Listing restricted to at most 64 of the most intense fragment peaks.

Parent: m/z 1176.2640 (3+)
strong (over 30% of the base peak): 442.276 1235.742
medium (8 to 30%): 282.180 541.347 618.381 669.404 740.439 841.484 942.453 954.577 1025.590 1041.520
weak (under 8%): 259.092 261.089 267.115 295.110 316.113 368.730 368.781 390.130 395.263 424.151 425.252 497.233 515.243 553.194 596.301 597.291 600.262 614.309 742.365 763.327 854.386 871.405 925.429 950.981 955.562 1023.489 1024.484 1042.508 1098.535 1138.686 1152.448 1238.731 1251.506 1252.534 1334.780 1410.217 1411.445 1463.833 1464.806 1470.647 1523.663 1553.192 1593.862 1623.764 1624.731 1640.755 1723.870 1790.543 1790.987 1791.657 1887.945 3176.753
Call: AVENTVQEAVGQDEAVYMEEVPLALTAQVPGLR (prob. 99%)
Elemental formula: C153H248N40O53S; Error: +1.1 ppm; Explained intensity: 81%; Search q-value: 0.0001; Protein's organism: Homo sapiens; Order not shown by the fragments: A1-T5, Q12-E14, A15-V16, Y17-E19, E20-V21, P30-R33
Matched peaks: 1235.742: y12, 442.276: y4, 841.484: y8, 954.577: y9, 1041.520: b10, 740.439: y7, 282.180: internal PLA, 541.347: y5, 942.453: b9, 618.381: y12 2+, 669.404: y6, 1025.590: y10, 390.130: internal MEE, 614.309: b6, 871.405: b8, 553.194: internal YMEE, 596.301: b6-H2O, 1640.755: b16, 597.291: b6-NH3, 1024.484: b10-NH3, 515.243: b5, 854.386: b8-NH3, 261.089: internal ME, 925.429: b9-NH3, 424.151: internal YME, 259.092: internal EE, 742.365: b7, 295.110: internal YM, 1138.686: y11, 316.113: internal DEA, 395.263: internal PLAL, 1523.663: b15-H2O, 1023.489: b10-H2O, 267.115: internal YM-CO, 1463.833: y14, 1470.647: b14, 425.252: y4-NH3, 497.233: b5-H2O, 1098.535: b11, 1623.764: b16-NH3

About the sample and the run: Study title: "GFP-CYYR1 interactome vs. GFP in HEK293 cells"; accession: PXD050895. Organism: Homo sapiens. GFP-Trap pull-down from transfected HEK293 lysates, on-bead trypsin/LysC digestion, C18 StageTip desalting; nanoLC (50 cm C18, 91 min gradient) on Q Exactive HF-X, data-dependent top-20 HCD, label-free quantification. Conditions of this sample: strain: HEK293; material: cell lysate; extract: GFP-Trap affinity pull-down. Cleaved with trypsin. Mass spectrometer Q Exactive HF-X, fragmentation HCD.